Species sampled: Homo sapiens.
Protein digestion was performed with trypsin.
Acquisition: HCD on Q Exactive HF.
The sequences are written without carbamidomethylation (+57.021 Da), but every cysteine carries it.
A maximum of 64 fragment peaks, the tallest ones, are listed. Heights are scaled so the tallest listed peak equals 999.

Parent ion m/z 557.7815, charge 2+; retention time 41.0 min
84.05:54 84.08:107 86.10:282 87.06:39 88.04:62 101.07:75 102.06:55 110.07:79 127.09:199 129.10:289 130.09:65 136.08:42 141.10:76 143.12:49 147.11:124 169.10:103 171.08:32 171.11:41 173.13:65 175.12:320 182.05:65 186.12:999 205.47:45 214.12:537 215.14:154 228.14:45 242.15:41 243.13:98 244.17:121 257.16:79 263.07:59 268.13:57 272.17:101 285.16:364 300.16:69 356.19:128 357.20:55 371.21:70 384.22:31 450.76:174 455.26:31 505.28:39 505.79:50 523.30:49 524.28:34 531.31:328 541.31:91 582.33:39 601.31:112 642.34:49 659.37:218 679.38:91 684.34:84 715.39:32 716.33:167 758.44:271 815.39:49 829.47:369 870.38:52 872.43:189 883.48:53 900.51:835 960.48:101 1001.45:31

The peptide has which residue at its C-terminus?
Arginine (R).

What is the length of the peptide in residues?
It contains 11 residues.

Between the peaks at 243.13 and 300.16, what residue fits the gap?
A difference of 57.03 is observed; it matches glycine (G), residue mass 57.02.

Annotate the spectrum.
175.12 y1; 272.17 y2; 601.31 y6; 716.33 y7; 815.39 y8; 872.43 y9; 1001.45 y10; 243.13 b2; 300.16 b3; 215.14 a2; 84.05 immonium E-H2O; 86.10 immonium L/I; 88.04 immonium D; 101.07 immonium Q; 102.06 immonium E

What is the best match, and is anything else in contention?
LEGVDGGQSPR
How sure: 99%
Lower-ranked matches: nothing close

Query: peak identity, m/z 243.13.
m/z 243.13 is identified as b2, representing the first 2 residues (LE), charge 1+.

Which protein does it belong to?
Eukaryotic elongation factor 2 kinase (EEF2K, O00418), residues 10 to 20.